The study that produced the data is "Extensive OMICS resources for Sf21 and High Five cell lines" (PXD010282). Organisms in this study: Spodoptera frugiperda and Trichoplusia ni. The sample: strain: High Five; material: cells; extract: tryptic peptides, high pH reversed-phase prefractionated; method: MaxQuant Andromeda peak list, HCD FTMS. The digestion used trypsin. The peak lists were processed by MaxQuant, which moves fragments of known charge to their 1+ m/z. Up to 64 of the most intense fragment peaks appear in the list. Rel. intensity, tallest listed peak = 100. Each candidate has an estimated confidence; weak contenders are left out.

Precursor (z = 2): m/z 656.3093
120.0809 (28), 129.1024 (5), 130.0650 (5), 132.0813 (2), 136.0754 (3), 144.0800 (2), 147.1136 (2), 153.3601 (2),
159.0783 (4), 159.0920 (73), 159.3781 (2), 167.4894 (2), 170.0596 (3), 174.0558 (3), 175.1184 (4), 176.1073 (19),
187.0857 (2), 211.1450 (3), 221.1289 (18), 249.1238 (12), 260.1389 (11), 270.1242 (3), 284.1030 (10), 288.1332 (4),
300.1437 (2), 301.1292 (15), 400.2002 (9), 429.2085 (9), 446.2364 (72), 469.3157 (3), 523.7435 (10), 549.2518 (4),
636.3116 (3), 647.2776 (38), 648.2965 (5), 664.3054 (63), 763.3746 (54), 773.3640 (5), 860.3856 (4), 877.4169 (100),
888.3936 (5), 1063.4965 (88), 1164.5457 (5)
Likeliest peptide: FTWNVW[Dioxidation]PSSR [0.90]
PTMs: dioxidation on W6; Chemical formula: C61H82N16O17; Share of listed intensity explained: 87%; Bond coverage: 7 of 9; Measured neutral mass: 1310.604 Da; Order taken from the database: P7-S9
Ions assigned:
175.1184: y1
446.2364: y4
664.3054: y5
763.3746: y6
877.4169: y7
1063.4965: y8
1164.5457: y9
249.1238: b2
549.2518: b4
429.2085: y4-NH3
647.2776: y5-NH3
860.3856: y7-NH3
523.7435: y8-NH3^2+
221.1289: a2
260.1389: internal TW-CO
270.1242: internal TW-H2O
288.1332: internal TW
301.1292: internal WN
400.2002: internal WNV
120.0809: F immonium
159.0920: W immonium